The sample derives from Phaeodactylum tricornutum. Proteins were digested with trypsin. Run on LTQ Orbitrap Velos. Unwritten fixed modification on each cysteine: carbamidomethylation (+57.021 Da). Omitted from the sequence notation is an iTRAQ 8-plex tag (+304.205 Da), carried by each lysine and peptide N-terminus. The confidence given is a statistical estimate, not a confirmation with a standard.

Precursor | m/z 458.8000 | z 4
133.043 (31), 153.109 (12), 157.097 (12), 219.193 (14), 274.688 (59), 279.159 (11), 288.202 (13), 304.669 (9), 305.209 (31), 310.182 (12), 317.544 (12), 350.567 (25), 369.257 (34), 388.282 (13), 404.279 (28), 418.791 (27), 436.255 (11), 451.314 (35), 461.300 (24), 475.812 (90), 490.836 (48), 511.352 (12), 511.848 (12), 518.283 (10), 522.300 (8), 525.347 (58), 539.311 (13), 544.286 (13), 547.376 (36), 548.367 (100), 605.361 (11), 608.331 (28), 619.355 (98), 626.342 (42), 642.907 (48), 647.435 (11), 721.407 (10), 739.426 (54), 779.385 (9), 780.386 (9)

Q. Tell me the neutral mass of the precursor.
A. M = (m/z − 1.00728) × 4 = 1831.171 Da.

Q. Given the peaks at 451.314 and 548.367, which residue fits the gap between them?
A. Gap 97.053: proline (P), residue mass 97.053.

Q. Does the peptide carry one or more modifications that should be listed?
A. No, none.

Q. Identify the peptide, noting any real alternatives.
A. SFSIIKPK, 0.99

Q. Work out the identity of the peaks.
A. 274.688 = y2++ | 305.209 = tag ion | 451.314 = y1+ | 490.836 = y3++ | 539.311 = b2+ | 547.376 = y4++ | 548.367 = y2+ | 608.331 = b3-H2O+ | 626.342 = b3+ | 642.907 = b6++ | 647.435 = y6++ | 721.407 = b4-H2O+ | 739.426 = b4+

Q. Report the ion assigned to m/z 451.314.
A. The m/z 451.314 peak is y1+, meaning the last residue (K), charge 1+.